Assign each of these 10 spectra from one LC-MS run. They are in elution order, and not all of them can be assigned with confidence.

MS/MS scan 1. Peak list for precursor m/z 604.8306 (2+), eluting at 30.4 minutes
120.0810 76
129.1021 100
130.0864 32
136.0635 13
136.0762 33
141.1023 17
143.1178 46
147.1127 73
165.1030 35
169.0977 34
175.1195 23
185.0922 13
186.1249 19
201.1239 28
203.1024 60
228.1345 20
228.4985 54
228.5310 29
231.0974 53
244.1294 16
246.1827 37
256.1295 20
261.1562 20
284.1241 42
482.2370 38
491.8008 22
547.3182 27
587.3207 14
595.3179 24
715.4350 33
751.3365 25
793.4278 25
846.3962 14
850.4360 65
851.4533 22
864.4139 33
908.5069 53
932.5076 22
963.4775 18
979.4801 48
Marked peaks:
* 147.1127 = y1
* 246.1827 = y2
* 908.5069 = y8
* 547.3182 = y9 2+
* 751.3365 = b6
* 864.4139 = b7
* 963.4775 = b8
* 482.2370 = b8 2+
* 129.1021 = y1-H2O
* 130.0864 = y1-NH3
* 284.1241 = b2-NH3
* 846.3962 = b7-H2O
* 136.0762 = Imm-Y
Suggested sequence: DK(+57.02)GEYTLVVK [65%]; else DKGE(+57.02)YTLVVK [5%]

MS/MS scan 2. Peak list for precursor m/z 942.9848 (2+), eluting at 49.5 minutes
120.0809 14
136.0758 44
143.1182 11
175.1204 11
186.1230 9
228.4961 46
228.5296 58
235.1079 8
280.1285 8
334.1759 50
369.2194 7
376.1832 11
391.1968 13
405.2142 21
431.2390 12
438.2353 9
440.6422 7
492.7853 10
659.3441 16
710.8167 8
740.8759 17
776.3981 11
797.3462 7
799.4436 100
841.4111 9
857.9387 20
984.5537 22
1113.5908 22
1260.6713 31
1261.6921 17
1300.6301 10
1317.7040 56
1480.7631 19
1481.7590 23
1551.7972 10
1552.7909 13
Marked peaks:
* 175.1204 = y1
* 431.2390 = y3
* 799.4436 = y7
* 984.5537 = y8
* 492.7853 = y8 2+
* 1113.5908 = y9
* 1260.6713 = y10
* 1317.7040 = y11
* 659.3441 = y11 2+
* 1480.7631 = y12
* 740.8759 = y12 2+
* 1551.7972 = y13
* 776.3981 = y13 2+
* 857.9387 = y14 2+
* 334.1759 = b3
* 405.2142 = b4
* 143.1182 = a2
* 235.1079 = YA internal
* 120.0809 = Imm-F
* 136.0758 = Imm-Y
* 1481.7590 = y12 iso1
* 1552.7909 = y13 iso1
Suggested sequence: GIYAYGFEK(+57.02)PSAIQQR [75%]

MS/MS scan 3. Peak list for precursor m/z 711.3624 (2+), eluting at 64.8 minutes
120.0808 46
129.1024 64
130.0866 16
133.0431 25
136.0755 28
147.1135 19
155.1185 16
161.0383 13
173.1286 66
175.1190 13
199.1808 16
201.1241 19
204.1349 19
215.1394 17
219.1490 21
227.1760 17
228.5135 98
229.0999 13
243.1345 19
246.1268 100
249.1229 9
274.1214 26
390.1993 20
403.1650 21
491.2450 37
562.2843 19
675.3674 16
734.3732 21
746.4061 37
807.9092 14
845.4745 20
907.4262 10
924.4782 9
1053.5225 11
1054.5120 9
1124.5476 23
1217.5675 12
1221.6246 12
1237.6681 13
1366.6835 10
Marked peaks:
* 147.1135 = y1
* 390.1993 = y3
* 491.2450 = y4
* 562.2843 = y5
* 675.3674 = y6
* 746.4061 = y7
* 845.4745 = y8
* 1221.6246 = y11
* 201.1241 = b2
* 129.1024 = y1-H2O
* 130.0866 = y1-NH3
* 173.1286 = a2
* 120.0808 = Imm-F
Suggested sequence: TVDNFVALATGE(+57.02)K [75%]

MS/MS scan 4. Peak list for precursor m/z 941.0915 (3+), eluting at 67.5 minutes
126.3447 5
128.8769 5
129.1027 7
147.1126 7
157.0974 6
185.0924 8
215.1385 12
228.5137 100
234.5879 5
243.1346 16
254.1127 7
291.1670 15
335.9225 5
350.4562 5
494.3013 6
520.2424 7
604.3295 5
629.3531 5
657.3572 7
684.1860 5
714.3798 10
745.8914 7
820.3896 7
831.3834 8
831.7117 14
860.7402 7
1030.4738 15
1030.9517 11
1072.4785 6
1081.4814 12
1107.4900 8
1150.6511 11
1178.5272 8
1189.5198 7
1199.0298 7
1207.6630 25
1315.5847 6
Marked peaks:
* 147.1126 = y1
* 291.1670 = y3
* 520.2424 = y5
* 1107.4900 = y10
* 1178.5272 = y11
* 1315.5847 = y12
* 831.3834 = y24 3+
* 243.1346 = b2
* 1030.4738 = b20 2+
* 129.1027 = y1-H2O
* 1072.4785 = y21-NH3 2+
* 1189.5198 = y23-NH3 2+
* 215.1385 = a2
* 831.7117 = y24 3+ iso1
Suggested sequence: LESPSFTGTGDTEIAHATEDLENN(+0.98)GSK [85%]
PTMs: deamidation on N24
Chemical formula: C117H181N31O50
Cleavages seen: 9 of 26
Taxon: Homo sapiens
Order taken from the database: L1-E2, P4-A15, T18-D20, L21-E22, N23-N24, G25-S26

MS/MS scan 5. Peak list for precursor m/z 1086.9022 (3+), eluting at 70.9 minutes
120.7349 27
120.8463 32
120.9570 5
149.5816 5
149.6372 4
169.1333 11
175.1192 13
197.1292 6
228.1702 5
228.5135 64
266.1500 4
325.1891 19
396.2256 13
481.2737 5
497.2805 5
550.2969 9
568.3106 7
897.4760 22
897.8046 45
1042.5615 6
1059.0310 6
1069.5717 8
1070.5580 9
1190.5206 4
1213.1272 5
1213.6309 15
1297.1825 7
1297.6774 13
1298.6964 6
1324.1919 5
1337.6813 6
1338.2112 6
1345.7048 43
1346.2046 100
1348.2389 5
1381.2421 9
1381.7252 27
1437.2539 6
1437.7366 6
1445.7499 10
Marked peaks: -
Suggested sequence: not identified

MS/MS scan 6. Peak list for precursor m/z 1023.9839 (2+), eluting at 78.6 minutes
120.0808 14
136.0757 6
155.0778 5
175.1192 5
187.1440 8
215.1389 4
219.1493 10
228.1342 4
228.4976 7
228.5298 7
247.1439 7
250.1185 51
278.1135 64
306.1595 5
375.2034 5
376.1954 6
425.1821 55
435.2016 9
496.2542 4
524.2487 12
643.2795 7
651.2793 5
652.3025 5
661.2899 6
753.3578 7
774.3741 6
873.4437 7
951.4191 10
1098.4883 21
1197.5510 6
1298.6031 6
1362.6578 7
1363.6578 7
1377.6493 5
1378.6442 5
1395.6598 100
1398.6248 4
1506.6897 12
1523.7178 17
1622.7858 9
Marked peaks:
* 175.1192 = y1
* 306.1595 = y2
* 435.2016 = y3
* 651.2793 = y5
* 951.4191 = y8
* 1098.4883 = y9
* 1197.5510 = y10
* 1298.6031 = y11
* 1395.6598 = y12
* 1523.7178 = y13
* 1622.7858 = y14
* 278.1135 = b2
* 425.1821 = b3
* 524.2487 = b4
* 652.3025 = b5
* 1377.6493 = y12-H2O
* 1506.6897 = y13-NH3
* 753.3578 = y13-H2O 2+
* 250.1185 = a2
* 496.2542 = a4
* 219.1493 = FV-CO internal
* 228.1342 = VQ internal
* 247.1439 = FV internal
* 375.2034 = FVQ internal
* 120.0808 = Imm-F
* 136.0757 = Imm-Y
* 1378.6442 = y12-H2O iso1
Suggested sequence: (+57.02)-GYFVQPTVFSNVTDEMR [75%]

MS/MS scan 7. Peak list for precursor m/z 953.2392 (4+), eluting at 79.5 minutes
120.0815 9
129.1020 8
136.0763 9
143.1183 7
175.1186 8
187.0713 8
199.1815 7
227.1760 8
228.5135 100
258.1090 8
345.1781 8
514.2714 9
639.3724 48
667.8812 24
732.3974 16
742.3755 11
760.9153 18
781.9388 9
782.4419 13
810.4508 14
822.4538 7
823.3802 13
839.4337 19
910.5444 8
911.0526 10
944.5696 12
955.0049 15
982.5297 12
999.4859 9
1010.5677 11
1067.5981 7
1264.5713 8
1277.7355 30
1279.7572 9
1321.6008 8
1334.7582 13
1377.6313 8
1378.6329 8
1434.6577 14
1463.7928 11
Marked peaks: -
Suggested sequence: unknown

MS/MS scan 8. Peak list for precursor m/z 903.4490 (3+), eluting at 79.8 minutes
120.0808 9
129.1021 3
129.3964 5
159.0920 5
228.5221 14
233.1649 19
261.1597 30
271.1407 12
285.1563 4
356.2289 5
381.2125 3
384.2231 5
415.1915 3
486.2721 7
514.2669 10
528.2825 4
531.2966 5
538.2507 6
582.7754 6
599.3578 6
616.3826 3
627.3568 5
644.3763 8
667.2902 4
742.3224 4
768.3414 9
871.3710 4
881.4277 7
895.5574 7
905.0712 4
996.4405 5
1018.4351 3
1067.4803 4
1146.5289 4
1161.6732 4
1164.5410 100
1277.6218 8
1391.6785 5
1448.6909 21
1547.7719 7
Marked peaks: -
Suggested sequence: no reliable match

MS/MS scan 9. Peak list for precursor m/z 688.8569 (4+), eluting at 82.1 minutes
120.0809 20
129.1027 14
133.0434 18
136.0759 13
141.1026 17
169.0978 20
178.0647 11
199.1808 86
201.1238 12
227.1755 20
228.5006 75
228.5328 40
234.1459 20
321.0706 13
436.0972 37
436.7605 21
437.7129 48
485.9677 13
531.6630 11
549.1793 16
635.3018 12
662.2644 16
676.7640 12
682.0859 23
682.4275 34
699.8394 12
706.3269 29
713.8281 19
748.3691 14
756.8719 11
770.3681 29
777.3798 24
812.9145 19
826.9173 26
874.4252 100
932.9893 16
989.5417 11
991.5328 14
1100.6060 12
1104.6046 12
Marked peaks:
* 234.1459 = y2
* 635.3018 = y6
* 706.3269 = y7
* 777.3798 = y8
* 874.4252 = y9
* 437.7129 = y9 2+
* 1100.6060 = y11
* 932.9893 = y17 2+
* 989.5417 = y18 2+
* 227.1755 = b2
* 662.2644 = b5
* 826.9173 = b13 2+
* 129.1027 = y1-H2O
* 199.1808 = a2
* 141.1026 = PA-CO internal
* 169.0978 = PA internal
* 321.0706 = C(+57.02)C(+57.02) internal
* 436.0972 = C(+57.02)C(+57.02)D internal
* 549.1793 = IC(+57.02)C(+57.02)D internal
* 133.0434 = Imm-C(cam)
Suggested sequence: LIC(+57.02)C(+57.02)DILDVLDK(+57.02)HLIPAANTGESK [15%]; else LIC(+57.02)C(+57.02)DILDVLDKH(+57.02)LIPAANTGESK [10%]; else LIC(+57.02)C(+57.02)DILD(+57.02)VLDKHLIPAANTGESK [5%]; else LIC(+57.02)C(+57.02)DILDVLD(+57.02)KHLIPAANTGESK [5%]

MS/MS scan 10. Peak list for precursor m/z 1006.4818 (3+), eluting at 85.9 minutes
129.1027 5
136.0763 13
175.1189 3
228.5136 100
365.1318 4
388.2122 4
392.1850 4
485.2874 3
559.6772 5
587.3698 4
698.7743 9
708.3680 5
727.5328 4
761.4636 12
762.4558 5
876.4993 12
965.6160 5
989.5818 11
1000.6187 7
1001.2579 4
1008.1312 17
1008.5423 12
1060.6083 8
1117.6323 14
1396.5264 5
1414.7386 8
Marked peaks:
* 175.1189 = y1
* 761.4636 = y7
* 876.4993 = y8
* 989.5818 = y9
* 1060.6083 = y10
* 1117.6323 = y11
* 1396.5264 = b12
* 698.7743 = b12 2+
* 136.0763 = Imm-Y
Suggested sequence: NC(+57.02)GSFTREEADEYIDIGALN(+0.98)GIFVLGR [85%]
PTMs: carbamidomethylation on C2 and deamidation on N20
Chemical formula: C131H201N35O45S
Cleavages seen: 7 of 26
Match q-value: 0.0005
Taxon: Homo sapiens
Order taken from the database: N1-E12, Y13-I16, G21-G26

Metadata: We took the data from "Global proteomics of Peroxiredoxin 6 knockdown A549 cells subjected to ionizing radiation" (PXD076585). In terms of species, the sample is from Homo sapiens. Sample details: strain: A549; material: cells. The proteins were cleaved with trypsin. Acquired on Orbitrap Exploris 480 with HCD.